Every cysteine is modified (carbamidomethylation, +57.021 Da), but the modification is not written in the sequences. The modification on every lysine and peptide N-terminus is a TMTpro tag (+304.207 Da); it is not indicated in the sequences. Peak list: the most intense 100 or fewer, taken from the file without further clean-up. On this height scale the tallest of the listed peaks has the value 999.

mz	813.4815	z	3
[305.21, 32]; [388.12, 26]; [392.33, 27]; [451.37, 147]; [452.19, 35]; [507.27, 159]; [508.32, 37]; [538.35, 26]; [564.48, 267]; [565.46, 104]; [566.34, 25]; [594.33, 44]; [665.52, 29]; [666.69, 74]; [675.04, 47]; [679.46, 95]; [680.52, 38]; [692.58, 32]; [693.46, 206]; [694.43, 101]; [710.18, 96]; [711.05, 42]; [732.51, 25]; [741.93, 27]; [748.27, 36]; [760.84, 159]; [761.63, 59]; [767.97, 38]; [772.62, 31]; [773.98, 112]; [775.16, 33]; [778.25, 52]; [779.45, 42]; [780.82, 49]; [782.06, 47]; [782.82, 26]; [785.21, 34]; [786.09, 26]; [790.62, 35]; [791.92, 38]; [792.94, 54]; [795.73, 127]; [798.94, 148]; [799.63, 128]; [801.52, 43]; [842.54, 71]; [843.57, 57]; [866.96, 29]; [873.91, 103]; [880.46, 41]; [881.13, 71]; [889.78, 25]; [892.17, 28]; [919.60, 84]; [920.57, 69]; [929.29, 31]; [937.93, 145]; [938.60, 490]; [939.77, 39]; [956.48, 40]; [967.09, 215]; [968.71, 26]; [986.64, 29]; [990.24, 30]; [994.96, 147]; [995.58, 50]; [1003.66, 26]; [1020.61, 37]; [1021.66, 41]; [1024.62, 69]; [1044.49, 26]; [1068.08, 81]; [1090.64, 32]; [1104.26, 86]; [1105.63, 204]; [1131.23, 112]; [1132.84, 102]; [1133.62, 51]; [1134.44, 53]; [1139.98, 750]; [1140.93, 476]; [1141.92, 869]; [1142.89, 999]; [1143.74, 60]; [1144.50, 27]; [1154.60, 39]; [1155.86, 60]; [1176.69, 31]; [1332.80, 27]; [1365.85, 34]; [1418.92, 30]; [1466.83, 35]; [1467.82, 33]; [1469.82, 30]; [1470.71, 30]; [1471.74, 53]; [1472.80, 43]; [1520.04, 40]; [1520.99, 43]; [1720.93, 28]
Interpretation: SDSVLLTSGKYDLK 99%
Modifications: only the fixed ones; Formula: C91[13C]21H187N19[15N]6O33; Precursor error: -0.9 ppm; Backbone bonds with an ion: 10 of 13; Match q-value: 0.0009; From protein: Bridge-like lipid transfer protein family member 3B (BLTP3B, A0JNW5); Location: 1377-1390; Taxon: Homo sapiens; Residues the ladder does not order: S8-K10
Fragment matches:
b1: 392.33
y1: 451.37
y1+i: 452.19
b2: 507.27
b2+i: 508.32
y2: 564.48
y2+i: 565.46
b3: 594.33
y3: 679.46
y3+i: 680.52
b4: 693.46
b4+i: 694.43
y7²⁺: 710.18
y8²⁺: 760.84
b10²⁺: 798.94
y4: 842.54
y10²⁺: 873.91
b6: 919.60
b12²⁺: 937.93
y12²⁺: 967.09
b13²⁺: 994.96
b7: 1020.61
y7: 1418.92
y8: 1520.04
y8+i: 1520.99

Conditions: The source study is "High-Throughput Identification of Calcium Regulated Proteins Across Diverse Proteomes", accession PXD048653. The sample was taken from Homo sapiens. The sample: strain: HEK293T; material: cell lysate, soluble fraction after heating; treatment: thermal gradient 42-62 °C (PISA); fraction: 2. Enzyme: trypsin. The instrument in this experiment was Orbitrap Eclipse; ions were fragmented by CID. MS2 resolution: low (0.5 m/z tolerance).